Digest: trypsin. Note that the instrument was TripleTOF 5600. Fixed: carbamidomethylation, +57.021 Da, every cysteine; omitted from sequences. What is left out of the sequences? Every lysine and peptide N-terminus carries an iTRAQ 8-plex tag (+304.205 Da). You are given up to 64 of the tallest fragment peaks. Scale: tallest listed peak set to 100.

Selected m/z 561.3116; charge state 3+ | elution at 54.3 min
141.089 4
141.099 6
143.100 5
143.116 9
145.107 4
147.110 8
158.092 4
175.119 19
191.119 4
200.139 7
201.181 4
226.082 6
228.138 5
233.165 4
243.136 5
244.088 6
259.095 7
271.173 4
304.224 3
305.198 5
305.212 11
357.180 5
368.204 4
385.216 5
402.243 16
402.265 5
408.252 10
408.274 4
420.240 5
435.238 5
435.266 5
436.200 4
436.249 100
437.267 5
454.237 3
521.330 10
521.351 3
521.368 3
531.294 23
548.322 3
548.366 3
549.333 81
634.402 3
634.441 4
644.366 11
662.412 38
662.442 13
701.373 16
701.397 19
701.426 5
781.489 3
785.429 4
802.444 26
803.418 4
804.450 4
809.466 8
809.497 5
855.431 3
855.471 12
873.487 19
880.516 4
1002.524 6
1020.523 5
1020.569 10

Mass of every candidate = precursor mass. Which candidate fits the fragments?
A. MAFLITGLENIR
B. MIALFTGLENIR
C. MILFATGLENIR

It is C, MILFATGLENIR.

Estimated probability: 99%
Matched peaks:
ion	m/z
y(1)-NH3	158.09
y(1)	175.12
y(2)-NH3	271.17
tag ion	305.21
y(3)-NH3	385.22
y(3)	402.24
a(1)	408.25
b(1)	436.25
a(2)	521.35
y(4)	531.29
b(2)	549.33
y(5)	644.37
b(3)	662.41
y(6)	701.40
a(4)	781.49
y(7)-NH3	785.43
y(7)	802.44
b(4)	809.50
y(8)-H2O	855.47
y(8)	873.49
b(5)	880.52
y(9)-H2O	1002.52
b(7)-H2O	1020.57